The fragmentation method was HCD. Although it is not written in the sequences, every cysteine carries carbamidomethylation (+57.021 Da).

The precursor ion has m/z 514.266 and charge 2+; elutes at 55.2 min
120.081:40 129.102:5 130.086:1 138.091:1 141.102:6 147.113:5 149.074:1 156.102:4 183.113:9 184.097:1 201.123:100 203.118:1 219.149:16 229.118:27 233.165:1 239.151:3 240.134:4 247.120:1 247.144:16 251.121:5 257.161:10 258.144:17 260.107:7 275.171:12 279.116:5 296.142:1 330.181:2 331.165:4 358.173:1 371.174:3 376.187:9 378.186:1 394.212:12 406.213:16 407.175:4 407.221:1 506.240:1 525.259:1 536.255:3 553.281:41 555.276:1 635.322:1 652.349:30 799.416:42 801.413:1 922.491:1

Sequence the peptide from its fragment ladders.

Precursor record: m/z 514.266 | charge 2+ | neutral mass 1026.517 Da.

y ladder from the C-terminus, baseline water + proton = 19.018:
y1 147.113: +128.095 = K
y2 275.171: +128.058 = Q
y3 406.213: +131.042 = M
y4 553.281: +147.068 = F
y5 652.349: +99.068 = V
y6 799.416: +147.067 = F
Interval from the last y ion to the full peptide (MH+): 228.11 = a mass that would fit D + L/I, or E + V, or M + P

b ladder from the N-terminus, baseline proton = 1.007:
b2 229.118: +228.111 = a mass that would fit D + L/I, or E + V, or M + P
b3 376.187: +147.069 = F

Putting the steps together: {228.111}FVFMQK. This is not a full sequence.

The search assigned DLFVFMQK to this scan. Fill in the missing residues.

The gap of 228.111 is DL, calculated 228.111.
The peptide's calculated mass is 1026.521 Da.

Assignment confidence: 0.99
Ions assigned: 120.081 imm. F | 129.102 y1-H2O | 130.086 y1-NH3 | 147.113 y1 | 201.123 a2 | 219.149 int(FV-CO) | 229.118 b2 | 247.144 int(FV) | 251.121 int(FM-CO) | 257.161 y2-H2O | 258.144 y2-NH3 | 260.107 int(MQ) | 275.171 y2 | 279.116 int(FM) | 358.173 b3-H2O | 376.187 b3 | 378.186 int(VFM) | 394.212 int(FVF) | 406.213 y3 | 407.175 int(FMQ) | 506.240 int(VFMQ) | 536.255 y4-NH3 | 553.281 y4 | 635.322 y5-NH3 | 652.349 y5 | 799.416 y6